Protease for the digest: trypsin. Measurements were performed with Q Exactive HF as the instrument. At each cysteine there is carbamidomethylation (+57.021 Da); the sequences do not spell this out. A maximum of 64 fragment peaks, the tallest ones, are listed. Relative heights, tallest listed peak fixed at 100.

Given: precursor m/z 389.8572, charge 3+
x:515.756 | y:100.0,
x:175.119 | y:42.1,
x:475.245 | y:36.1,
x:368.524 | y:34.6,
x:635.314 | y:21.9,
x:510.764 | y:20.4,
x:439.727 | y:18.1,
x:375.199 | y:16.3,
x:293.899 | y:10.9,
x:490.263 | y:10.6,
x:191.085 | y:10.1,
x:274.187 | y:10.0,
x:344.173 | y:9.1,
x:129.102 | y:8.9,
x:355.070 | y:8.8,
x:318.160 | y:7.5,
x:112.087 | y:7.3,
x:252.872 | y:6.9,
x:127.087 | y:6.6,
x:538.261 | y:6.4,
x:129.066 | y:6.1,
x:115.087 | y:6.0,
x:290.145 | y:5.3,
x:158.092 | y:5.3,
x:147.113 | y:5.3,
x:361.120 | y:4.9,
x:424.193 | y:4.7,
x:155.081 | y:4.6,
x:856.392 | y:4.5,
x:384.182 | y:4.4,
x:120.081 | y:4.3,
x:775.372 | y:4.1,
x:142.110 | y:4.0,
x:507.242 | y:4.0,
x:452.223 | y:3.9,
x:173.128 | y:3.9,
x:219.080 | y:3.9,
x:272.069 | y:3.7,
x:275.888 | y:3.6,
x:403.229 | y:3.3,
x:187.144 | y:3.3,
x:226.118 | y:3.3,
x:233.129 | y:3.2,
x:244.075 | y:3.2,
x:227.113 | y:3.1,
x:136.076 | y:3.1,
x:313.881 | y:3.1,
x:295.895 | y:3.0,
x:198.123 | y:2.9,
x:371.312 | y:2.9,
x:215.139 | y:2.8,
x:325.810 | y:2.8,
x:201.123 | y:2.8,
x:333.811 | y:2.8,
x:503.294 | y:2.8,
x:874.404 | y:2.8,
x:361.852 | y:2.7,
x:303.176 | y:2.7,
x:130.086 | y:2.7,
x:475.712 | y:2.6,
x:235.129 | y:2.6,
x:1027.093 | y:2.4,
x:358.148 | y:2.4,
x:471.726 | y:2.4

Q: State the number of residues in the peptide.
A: The peptide is 10 residues long.

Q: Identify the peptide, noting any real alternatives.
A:
1) M(+15.99)AASRPYAER 99%

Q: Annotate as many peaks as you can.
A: 112.087 is Imm-R-NH3 | 136.076 is Imm-Y | 155.081 is b2-CH4SO | 158.092 is y1-NH3 | 175.119 is y1 | 191.085 is a2 | 219.080 is b2 | 226.118 is b3-CH4SO | 318.160 is y5++ | 368.524 is p-CH4SO+++ | 375.199 is y3 | 384.182 is p-NH3+++ | 424.193 is b8-NH3++ | 439.727 is y7++ | 475.245 is y8++ | 510.764 is y9++ | 538.261 is y4 | 635.314 is y5

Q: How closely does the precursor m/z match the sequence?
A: The m/z should be 389.8574 in theory, so the error is -0.4 ppm.

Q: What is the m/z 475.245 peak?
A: The ion observed at m/z 475.245 is y8++. It represents the last 8 residues (ASRPYAER), charge 2+.